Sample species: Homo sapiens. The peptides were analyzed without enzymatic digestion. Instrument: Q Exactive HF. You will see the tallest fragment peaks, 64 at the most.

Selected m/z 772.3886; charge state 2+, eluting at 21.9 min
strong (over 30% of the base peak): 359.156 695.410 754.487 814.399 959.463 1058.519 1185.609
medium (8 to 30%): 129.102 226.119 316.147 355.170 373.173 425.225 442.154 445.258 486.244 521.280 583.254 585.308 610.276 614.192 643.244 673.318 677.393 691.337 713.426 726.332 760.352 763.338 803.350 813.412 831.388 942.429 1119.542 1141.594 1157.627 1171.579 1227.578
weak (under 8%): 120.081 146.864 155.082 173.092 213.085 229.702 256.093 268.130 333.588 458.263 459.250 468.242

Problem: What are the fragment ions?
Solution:
- 226.119: b3-H2O
- 359.156: y3
- 373.173: b4
- 468.242: b5-H2O
- 486.244: b5
- 673.318: y6
- 760.352: y7
- 831.388: y8
- 942.429: y9-NH3
- 959.463: y9
- 1058.519: y10
- 1157.627: a12
- 1171.579: y11
- 1185.609: b12

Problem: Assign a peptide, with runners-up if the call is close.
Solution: AATELVQASRGTPQD (confident, 98%)

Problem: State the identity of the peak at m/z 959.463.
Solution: The ion observed at m/z 959.463 is y9. It represents the last 9 residues (QASRGTPQD), charge 1+.

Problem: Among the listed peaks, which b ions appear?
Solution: b4, b5 and b12.

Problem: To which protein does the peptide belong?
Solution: Talin-1 (TLN1, Q9Y490), residues 1252 to 1266.

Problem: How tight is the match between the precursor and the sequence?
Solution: The calculated m/z equals 772.3892; accordingly, the error equals -0.7 ppm.